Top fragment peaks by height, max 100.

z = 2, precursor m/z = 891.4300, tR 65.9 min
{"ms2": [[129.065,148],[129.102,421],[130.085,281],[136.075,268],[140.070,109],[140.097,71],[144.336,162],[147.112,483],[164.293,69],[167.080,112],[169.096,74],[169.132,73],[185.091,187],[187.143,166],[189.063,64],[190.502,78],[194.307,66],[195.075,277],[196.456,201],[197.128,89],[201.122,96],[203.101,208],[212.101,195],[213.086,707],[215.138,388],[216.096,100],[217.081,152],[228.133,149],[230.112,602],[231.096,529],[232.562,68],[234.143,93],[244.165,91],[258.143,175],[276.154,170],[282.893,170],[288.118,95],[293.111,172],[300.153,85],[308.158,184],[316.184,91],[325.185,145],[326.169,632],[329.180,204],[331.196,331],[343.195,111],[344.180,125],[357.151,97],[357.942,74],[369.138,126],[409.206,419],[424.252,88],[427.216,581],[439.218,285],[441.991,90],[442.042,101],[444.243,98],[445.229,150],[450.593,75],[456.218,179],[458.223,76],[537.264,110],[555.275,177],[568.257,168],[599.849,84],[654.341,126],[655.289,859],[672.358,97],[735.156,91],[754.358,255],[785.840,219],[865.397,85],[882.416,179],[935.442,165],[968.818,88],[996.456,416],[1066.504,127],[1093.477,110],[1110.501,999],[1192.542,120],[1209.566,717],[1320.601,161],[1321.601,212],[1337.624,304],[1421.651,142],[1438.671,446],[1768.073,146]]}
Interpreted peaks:
y1-18	129.102
y1-17	130.085
immonium Y	136.075
y1	147.112
internal TI-28	187.143
internal TI-18	197.128
a2	203.101
internal TQ-18	212.101
b2-18	213.086
internal TI	215.138
internal SE	217.081
internal QV	228.133
internal TQ	230.112
b2	231.096
y2-18	258.143
y2	276.154
internal EY	293.111
a3	316.184
internal ITQ-18	325.185
b3-18	326.169
internal TQV	329.180
internal ITQ	343.195
b3	344.180
internal NNQ	357.151
b4-18	427.216
y3	439.218
internal TITQ	444.243
b4	445.229
internal QVNN	456.218
b5-18	555.275
y4	568.257
b6-18	654.341
y5	655.289
b6	672.358
y6	754.358
y7-17	865.397
y7	882.416
y8	996.456
y9-17	1093.477
y9	1110.501
y10-17	1192.542
y10	1209.566
y11-17	1320.601
y11-17+i	1321.601
y11	1337.624
y12-17	1421.651
y12	1438.671
Leading candidate: ETITQVNNQVSEYEK - 99%
Mods: none | Formula: C75H120N20O30 | Share of listed intensity explained: 73% | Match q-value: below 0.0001 | Source protein: Rho/rac guanine nucleotide exchange factor (GEF) 18a (arhgef18a, A0A671Z001) | Protein positions: 392-406 | Observed mass: 1780.845 Da

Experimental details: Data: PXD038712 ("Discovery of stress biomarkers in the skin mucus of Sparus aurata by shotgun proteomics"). Sample source (organism): Sparus aurata. Recorded for this sample: material: skin mucus; treatment: hypoxia. Proteins were subjected to digestion with trypsin. The instrument was Q Exactive.